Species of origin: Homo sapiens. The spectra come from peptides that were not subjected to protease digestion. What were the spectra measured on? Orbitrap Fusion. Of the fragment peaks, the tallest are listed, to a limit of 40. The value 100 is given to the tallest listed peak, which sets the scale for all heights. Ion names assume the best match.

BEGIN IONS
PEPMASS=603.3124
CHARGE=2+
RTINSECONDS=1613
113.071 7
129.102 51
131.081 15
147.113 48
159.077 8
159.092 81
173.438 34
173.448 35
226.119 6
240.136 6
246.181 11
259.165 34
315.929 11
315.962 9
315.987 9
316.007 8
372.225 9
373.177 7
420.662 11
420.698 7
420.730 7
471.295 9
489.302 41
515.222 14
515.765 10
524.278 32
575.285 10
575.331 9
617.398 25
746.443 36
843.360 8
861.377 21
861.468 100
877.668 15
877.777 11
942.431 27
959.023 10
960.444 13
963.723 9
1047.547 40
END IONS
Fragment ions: 129.10 y1-H2O, 131.08 a2, 147.11 y1, 159.08 b2, 159.09 imm. W, 246.18 y2, 372.23 KGSV internal, 471.30 y5-H2O, 489.30 y5, 515.77 y9-NH3^2, 524.28 y9^2, 617.40 y6, 746.44 y7, 843.36 b8-H2O, 861.38 b8, 861.47 y8, 942.43 b9-H2O, 960.44 b9, 1047.55 y9
Plausible peptides:
1. GTWDEKGSVVK - 99%
Formula: C53H84N14O18
Explained intensity: 68%
Bonds covered: 8 of 10
Protein: YTH domain-containing family protein 3 (YTHDF3, Q7Z739)
Position in protein: 277-287
Precursor neutral mass: 1204.610 Da